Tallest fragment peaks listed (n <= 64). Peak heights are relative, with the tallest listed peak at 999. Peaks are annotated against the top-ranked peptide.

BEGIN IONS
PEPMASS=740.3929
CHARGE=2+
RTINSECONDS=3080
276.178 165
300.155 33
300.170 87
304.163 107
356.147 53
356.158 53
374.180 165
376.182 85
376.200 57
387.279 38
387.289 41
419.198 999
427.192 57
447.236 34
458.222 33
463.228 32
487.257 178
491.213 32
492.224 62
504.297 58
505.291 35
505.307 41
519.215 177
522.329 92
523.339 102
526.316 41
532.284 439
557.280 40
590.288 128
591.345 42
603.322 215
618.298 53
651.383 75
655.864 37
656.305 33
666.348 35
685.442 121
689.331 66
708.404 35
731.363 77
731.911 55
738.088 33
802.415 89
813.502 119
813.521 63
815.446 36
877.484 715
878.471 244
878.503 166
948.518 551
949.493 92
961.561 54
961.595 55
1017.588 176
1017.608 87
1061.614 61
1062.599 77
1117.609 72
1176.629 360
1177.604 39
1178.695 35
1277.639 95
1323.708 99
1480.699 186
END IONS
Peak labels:
- y4, 522.329
- y5, 651.383
- y7, 877.484
- y8, 948.518
- y9, 1061.614
- y10, 1176.629
- y11, 1323.708
- b3, 419.198
- b4, 532.284
- b5, 603.322
- y4-NH3, 505.307
- a2, 276.178
- internal PEE, 356.147
- internal APEE, 427.192
- internal PEEY, 519.215
Ranked matches:
* [Carbamidomethyl]-VFDLAPEEYVLK (90%)
PTMs: carbamidomethylation on the N-terminus; Calculated mass: 1478.7657 Da; Share of listed intensity explained: 52%; Bond coverage: 7 of 11; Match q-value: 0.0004; Measured neutral mass: 1478.771 Da

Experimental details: Derived from Arabidopsis thaliana. Conditions of this sample: material: seedlings; time: 10 days; extract: anti-GFP immunoprecipitation. The peptides come from proteins digested with trypsin. Fragmentation: CID; instrument: timsTOF Pro.